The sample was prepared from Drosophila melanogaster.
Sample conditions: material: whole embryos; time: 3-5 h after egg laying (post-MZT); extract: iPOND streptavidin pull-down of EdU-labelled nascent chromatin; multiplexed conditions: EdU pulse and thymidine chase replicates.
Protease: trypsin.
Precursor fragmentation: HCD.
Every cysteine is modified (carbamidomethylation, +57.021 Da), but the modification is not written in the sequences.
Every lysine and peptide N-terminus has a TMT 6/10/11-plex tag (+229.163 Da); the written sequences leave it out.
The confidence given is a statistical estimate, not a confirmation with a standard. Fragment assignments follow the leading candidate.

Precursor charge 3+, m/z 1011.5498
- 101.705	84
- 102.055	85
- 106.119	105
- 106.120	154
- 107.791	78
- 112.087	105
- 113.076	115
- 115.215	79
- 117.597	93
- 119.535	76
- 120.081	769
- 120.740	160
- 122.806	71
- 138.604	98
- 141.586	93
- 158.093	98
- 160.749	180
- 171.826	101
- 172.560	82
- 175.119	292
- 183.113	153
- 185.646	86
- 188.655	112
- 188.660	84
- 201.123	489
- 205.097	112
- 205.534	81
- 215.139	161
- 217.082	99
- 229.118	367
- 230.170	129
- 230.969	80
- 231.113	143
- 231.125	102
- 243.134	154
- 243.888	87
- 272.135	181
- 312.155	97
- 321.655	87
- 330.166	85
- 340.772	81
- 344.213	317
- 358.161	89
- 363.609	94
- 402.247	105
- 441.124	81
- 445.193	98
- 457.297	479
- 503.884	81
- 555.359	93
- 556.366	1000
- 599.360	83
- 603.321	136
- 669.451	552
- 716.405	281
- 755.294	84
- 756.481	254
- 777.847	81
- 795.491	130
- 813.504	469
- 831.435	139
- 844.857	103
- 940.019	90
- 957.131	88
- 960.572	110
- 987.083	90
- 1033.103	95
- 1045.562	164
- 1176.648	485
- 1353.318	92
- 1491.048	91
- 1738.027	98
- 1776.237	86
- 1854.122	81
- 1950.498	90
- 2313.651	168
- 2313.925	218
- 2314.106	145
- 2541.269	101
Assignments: {"y1": 175.119, "y3": 402.247, "y5": 603.321, "y6": 716.405, "y7": 831.435, "y9": 1045.562, "b1": 344.213, "b2": 457.297, "b3": 556.366, "b4": 669.451, "b5": 756.481, "b6": 813.504, "b7": 960.572, "b9": 1176.648, "y1-NH3": 158.093, "y2-NH3": 272.135, "b6-H2O": 795.491, "int LS-H2O": 183.113, "int LS": 201.123, "int GF": 205.097, "int TI": 215.139, "int TD": 217.082, "int DI": 229.118, "int IE": 243.134, "int TDI-H2O": 312.155, "int TDI": 330.166, "int DIE": 358.161, "int DLDT": 445.193, "E immonium": 102.055, "R-NH3 immonium": 112.087, "F immonium": 120.081, "cleaved tag": 230.170}
Ranked matches:
* NLVLSGFTDIEIIDLDTIDLSNLNR [99%]
Modified residues: only the fixed ones; Formula: C131[13C]4H223N32[15N]O45; Monoisotopic mass: 3031.6280 Da; Precursor error: -0.2 ppm; Cleavages seen: 14 of 24; Species: Drosophila melanogaster; Precursor neutral mass: 3031.628 Da; Order taken from the database: T8-D9, I10-D16, T17-I18, S21-N22, L23-N24